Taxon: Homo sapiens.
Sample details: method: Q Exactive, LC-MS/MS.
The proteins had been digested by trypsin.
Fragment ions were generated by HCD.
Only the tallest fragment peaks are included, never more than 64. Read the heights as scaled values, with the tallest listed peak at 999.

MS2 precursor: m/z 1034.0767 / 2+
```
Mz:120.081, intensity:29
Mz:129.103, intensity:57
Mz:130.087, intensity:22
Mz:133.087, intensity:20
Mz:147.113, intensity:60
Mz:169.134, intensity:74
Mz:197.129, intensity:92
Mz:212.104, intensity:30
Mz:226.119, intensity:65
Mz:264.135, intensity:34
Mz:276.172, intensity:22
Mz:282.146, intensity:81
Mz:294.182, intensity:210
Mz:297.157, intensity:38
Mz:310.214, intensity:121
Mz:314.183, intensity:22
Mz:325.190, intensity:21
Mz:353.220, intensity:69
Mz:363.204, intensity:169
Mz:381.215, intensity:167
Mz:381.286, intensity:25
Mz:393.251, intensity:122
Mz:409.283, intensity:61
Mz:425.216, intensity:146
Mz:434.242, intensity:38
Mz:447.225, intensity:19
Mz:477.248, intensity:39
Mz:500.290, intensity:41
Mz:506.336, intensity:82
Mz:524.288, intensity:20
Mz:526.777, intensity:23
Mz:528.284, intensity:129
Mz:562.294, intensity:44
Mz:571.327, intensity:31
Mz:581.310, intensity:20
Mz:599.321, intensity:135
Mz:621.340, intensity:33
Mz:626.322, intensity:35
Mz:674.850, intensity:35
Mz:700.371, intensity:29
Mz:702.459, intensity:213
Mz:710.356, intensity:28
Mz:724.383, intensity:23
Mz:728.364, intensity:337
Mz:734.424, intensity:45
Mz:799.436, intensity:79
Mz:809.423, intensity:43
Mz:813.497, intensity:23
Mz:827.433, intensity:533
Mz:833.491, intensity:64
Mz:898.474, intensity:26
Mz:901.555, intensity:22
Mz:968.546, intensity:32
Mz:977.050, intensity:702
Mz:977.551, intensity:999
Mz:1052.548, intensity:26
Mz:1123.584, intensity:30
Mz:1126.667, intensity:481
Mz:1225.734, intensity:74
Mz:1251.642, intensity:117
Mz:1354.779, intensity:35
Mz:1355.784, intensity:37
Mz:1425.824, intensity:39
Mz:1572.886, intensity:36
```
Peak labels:
m/z 147.113: y1
m/z 294.182: y2
m/z 393.251: y3
m/z 506.336: y4
m/z 702.459: y6
m/z 901.555: y8
m/z 1126.667: y10
m/z 1225.734: y11
m/z 1354.779: y12
m/z 1425.824: y13
m/z 1572.886: y14
m/z 977.050: y18 2+
m/z 212.104: b2
m/z 129.103: y1-H2O
m/z 130.087: y1-NH3
m/z 276.172: y2-H2O
m/z 813.497: y7-NH3
m/z 968.546: y18-NH3 2+
m/z 477.248: b5-H2O
m/z 264.135: int. PPS-H2O
m/z 282.146: int. PPS
m/z 297.157: int. PQA
m/z 310.214: int. PVL
m/z 325.190: int. VPQ
m/z 381.215: int. PPSV
m/z 409.283: int. PVLV
m/z 425.216: int. PQAQ
m/z 447.225: int. VFAE
m/z 528.284: int. PPSVF
m/z 599.321: int. PPSVFA
m/z 621.340: int. PQAQPV
m/z 120.081: imm. F
m/z 977.551: y18 2+ isotope
m/z 1355.784: y12 isotope
Plausible peptides: {"[+43.0058]-APPSVFAEVPQAQPVLVFK": "near certain, 99%"}
PTMs: carbamylation on the N-terminus
Calculated mass: 2066.1201 Da
Precursor error: +9.1 ppm
Matched intensity: 66%
Cleavages seen: 13 of 18
Protein: Aspartate aminotransferase, cytoplasmic (GOT1, P17174)
Location: 2-20